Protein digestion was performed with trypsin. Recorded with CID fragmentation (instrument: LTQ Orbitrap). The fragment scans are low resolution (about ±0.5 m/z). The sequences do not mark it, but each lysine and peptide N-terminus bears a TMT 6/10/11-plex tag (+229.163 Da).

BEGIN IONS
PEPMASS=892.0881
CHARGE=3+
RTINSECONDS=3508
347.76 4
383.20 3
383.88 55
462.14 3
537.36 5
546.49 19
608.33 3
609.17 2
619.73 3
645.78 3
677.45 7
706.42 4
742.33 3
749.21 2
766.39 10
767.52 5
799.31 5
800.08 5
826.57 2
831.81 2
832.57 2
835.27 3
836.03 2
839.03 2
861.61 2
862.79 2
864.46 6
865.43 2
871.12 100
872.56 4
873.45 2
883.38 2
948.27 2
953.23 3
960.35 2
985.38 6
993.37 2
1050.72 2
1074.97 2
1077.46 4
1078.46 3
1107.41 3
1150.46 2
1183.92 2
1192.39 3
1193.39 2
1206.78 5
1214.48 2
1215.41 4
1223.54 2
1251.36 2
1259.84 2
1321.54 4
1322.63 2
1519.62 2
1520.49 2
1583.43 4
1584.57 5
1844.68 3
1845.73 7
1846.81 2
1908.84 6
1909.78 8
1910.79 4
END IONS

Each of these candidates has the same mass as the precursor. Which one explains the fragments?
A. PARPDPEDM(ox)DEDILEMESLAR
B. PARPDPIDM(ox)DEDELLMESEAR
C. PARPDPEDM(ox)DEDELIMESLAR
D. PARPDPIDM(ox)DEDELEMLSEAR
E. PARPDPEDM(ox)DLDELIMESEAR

PARPDPIDM(ox)DEDELEMLSEAR, labeled D.

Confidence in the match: near certain, 99%
Labelled peaks:
b5^2	383.88
y4	462.14
b8^2	546.49
b9^2	619.73
b10^2	677.45
y6	706.42
b11^2	742.33
b5	766.39
b5 iso1	767.52
b12^2	799.31
y7	835.27
b15^2	985.38
b16^2	1050.72
y9	1077.46
y9 iso1	1078.46
b18^2	1150.46
y10	1192.39
y10 iso1	1193.39
y11	1321.54
y11 iso1	1322.63
y16	1908.84